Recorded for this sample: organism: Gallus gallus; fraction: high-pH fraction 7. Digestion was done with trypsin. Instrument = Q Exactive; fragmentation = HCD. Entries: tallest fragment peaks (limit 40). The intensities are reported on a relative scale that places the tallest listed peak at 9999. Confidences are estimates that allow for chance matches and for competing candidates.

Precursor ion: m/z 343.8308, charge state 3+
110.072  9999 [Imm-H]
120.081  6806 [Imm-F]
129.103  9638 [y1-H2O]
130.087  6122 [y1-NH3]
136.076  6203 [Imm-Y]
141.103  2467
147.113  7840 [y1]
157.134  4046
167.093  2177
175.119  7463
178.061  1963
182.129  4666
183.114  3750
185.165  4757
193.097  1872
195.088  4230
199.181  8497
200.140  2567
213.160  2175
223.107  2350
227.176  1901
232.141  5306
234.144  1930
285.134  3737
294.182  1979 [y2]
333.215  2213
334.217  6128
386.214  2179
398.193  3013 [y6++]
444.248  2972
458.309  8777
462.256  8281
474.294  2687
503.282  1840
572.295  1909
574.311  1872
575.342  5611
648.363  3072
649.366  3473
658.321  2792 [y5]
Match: SFHSYNFK, 0.98
PTMs: none
Elemental formula: C49H64N12O13
Calculated mass: 1028.4716 Da
Intensity explained: 32%
Bond coverage: 4 of 7
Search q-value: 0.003
Observed mass: 1028.471 Da